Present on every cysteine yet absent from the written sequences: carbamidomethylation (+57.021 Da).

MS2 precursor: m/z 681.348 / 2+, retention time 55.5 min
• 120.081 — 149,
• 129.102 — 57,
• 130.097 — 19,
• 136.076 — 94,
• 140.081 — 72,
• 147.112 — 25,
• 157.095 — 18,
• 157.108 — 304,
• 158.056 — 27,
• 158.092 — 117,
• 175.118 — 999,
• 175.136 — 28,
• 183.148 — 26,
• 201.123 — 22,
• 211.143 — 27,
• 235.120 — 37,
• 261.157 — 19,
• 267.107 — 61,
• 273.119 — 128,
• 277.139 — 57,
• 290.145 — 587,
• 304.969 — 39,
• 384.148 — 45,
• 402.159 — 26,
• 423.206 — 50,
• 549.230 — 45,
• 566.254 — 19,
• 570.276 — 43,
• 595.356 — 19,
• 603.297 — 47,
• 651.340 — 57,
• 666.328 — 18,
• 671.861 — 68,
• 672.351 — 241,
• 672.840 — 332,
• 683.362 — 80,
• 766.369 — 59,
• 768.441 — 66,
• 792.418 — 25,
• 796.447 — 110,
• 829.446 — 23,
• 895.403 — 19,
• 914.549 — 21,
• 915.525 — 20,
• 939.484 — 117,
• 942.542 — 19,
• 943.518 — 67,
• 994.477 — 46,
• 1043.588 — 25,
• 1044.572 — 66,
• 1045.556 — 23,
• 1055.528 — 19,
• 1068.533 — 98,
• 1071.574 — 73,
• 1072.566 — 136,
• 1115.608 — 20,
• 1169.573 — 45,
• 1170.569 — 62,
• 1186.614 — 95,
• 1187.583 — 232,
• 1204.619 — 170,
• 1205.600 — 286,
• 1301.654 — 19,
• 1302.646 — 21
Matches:
1. RHEFLIFEDR (confidence 99%)
Elemental formula: C62H92N18O17; Explained intensity: 76%; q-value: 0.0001; Observed mass: 1360.681 Da; Order not shown by the fragments: none
Annotation: {"y1": 175.118, "y2": 290.145, "parent-NH3++": 672.840, "y1-H2O": 157.108, "y9": 1205.600, "parent-H2O++": 672.351, "b9": 1187.583, "imm. F": 120.081, "b8": 1072.566, "y2-NH3": 273.119, "y7": 939.484, "y1-NH3": 158.092, "b6": 796.447, "y8": 1068.533, "b5": 683.362, "b7": 943.518, "b9-NH3": 1170.569, "internal HE": 267.107, "b2-NH3": 277.139, "b3": 423.206, "y9++": 603.297, "b9-H2O": 1169.573, "y4-NH3": 549.230, "b4": 570.276, "y3-NH3": 402.159, "y6": 792.418, "internal FL": 261.157, "y4": 566.254, "b8-NH3": 1055.528, "b5-NH3": 666.328}
Likely interfering peptide: RPIVEFSLEDR [z=2] - b5 595.356, y6 766.369, b8 942.542, y8 994.477, b9 1071.574, b10 1186.614, y10 1204.619

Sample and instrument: The sample was sourced from Mus musculus. The sample: material: male germ cells; fraction: fraction 2. The enzyme used for digestion was trypsin. Which instrument and fragmentation? Q Exactive HF and HCD.